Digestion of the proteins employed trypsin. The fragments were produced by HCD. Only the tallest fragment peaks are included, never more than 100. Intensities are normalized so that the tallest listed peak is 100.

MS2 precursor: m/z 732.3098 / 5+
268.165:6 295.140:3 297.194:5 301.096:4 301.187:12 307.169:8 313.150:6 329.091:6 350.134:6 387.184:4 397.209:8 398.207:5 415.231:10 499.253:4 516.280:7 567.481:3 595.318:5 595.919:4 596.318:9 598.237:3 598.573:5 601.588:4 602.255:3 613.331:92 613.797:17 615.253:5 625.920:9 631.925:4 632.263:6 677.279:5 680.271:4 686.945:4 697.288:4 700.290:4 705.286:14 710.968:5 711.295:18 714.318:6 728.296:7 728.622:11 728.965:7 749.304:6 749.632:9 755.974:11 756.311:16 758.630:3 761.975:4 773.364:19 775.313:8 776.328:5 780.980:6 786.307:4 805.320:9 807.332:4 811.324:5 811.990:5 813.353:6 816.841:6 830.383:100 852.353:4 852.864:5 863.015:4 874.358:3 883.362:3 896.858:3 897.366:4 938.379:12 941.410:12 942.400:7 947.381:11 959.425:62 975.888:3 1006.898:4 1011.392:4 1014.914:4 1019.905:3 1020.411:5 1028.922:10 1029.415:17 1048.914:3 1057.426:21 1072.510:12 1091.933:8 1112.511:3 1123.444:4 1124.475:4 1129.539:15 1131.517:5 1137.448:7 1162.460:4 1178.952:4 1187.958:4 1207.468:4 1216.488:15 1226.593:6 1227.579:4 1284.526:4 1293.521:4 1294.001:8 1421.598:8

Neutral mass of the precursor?
It is 3656.513 Da, since (m/z − 1.00728) × 5 gives that value.

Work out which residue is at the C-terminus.
K, lysine.

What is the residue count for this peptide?
33 amino acid residues.

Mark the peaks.
268.165: internal PGL
295.140: internal PTN-H2O
301.187: y3
307.169: y6^2
313.150: internal PTN
350.134: b3
387.184: y7^2
397.209: internal PGLE
398.207: y4-NH3
415.231: y4
499.253: y5-NH3
516.280: y5
595.318: y6-H2O
598.237: b15^3
598.573: b15^3 isotope
613.331: y6
613.797: y12^2
615.253: b6
631.925: b16^3
632.263: b16^3 isotope
705.286: b18^3
711.295: b12^2
714.318: b7
758.630: b19^3
773.364: y7
811.324: b21^3
813.353: y8-NH3
816.841: b14^2
830.383: y8
874.358: b8
896.858: b15^2
897.366: b15^2 isotope
938.379: b16-H2O^2
941.410: y9-H2O
942.400: y9-NH3
947.381: b16^2
959.425: y9
1019.905: b17-H2O^2
1020.411: b17-NH3^2
1028.922: b17^2
1029.415: b17^2 isotope
1048.914: b18-NH3^2
1057.426: b18^2
1072.510: y10
1112.511: y11-NH3
1129.539: y11
1137.448: b19^2
1178.952: b20-H2O^2
1187.958: b20^2
1207.468: b21-H2O^2
1216.488: b21^2
1226.593: y12
1284.526: b11
1293.521: b23^2
1421.598: b12

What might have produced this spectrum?
* YADAGHVC[+57.0215]HLC[+57.0215]HPNC[+57.0215]TYGC[+57.0215]TGPGLEGC[+57.0215]PTNGPK (very strong)

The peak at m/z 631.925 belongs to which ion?
m/z: 631.925 | Ion: b16^3 | Description: the first 16 residues (YADAGHVCHLCHPNCT), charge 3+

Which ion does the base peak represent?
m/z 830.383 is labelled y8, which refers to the last 8 residues (GCPTNGPK), charge 1+.

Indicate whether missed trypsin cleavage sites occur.
It has none.